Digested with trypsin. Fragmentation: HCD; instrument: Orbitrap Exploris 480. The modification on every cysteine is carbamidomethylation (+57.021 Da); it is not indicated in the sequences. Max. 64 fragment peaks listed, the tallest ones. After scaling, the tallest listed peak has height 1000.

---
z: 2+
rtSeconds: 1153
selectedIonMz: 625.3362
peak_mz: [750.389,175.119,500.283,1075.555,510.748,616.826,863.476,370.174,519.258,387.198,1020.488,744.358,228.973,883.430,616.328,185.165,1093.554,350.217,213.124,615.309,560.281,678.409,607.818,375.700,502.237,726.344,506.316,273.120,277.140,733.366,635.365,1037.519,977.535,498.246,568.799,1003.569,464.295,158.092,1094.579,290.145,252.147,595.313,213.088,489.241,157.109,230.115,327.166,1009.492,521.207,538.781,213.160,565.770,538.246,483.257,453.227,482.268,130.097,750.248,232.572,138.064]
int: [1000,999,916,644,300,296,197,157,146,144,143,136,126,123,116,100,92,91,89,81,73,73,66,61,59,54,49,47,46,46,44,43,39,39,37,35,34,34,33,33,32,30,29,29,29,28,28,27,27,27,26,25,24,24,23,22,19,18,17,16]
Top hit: LVHREDLPDR 99%
Formula: C53H88N18O17
Share of listed intensity explained: 85%
Backbone bonds with an ion: 9 of 9
Marked peaks: 175.119 y1 +R | 290.145 y2 +D | 387.198 y3 +P | 500.283 y4 +L | 615.309 y5 +D | 744.358 y6 +E | 1037.519 y8 +HR | 519.258 y8++ | 568.799 y9++ +V | 213.160 b2 +LV | 350.217 b3 +H | 506.316 b4 +R | 635.365 b5 +E | 750.389 b6 +D | 375.700 b6++ | 863.476 b7 +L | 1075.555 b9 +PD | 157.109 y1-H2O | 158.092 y1-NH3 | 273.120 y2-NH3 | 370.174 y3-NH3 | 482.268 y4-H2O | 483.257 y4-NH3 | 726.344 y6-H2O | 883.430 y7-NH3 | 1020.488 y8-NH3 | 510.748 y8-NH3++ | 560.281 y9-NH3++ | 733.366 b6-NH3 | 185.165 a2 | 616.328 p-H2O++ | 616.826 p-NH3++ | 213.088 internal PD